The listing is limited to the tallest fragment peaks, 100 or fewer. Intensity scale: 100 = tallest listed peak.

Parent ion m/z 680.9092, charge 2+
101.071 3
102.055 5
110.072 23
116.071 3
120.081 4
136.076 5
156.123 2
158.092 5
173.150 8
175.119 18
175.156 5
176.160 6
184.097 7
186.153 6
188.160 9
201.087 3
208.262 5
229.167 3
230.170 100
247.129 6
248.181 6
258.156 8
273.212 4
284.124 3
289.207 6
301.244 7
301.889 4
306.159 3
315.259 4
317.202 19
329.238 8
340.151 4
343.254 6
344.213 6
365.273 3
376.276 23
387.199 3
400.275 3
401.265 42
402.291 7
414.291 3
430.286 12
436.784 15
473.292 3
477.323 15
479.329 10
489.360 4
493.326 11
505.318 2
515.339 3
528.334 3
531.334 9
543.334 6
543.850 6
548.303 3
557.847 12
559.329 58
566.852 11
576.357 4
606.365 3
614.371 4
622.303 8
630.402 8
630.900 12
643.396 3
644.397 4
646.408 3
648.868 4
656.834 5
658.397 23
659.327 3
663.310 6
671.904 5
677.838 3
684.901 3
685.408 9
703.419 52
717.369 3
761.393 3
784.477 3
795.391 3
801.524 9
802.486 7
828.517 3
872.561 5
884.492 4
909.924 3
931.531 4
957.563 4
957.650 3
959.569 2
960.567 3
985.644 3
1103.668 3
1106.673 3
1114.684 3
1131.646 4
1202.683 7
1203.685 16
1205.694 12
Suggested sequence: [TMT6plex]-SIEVPETK[TMT6plex] (confident)
Precursor mass error: +1.7 ppm | Intensity explained: 43% | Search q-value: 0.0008 | Protein: Titin (Ttn, A2ASS6) | Organism: Mus musculus | Order not shown by the fragments: none
Interpreted peaks:
Imm-E 102.055
cleaved tag 230.170
a1 289.207
b1 317.202
y1 376.276
a2 402.291
b2 430.286
y2 477.323
a3 531.334
b3 559.329
y3 606.365
a4 630.402
b4 658.397
parent-H2O^2 671.904
y4-H2O 685.408
y4 703.419
y5-H2O 784.477
y5 802.486
b6 884.492
y6 931.531

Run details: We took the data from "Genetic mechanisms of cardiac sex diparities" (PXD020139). Sample species: Mus musculus. Experimental condition: material: heart; mixed conditions: sexes and strains or genotypes in one TMT set; fraction: 3. Enzyme: trypsin. Fragmentation by HCD; spectra measured on Q Exactive HF.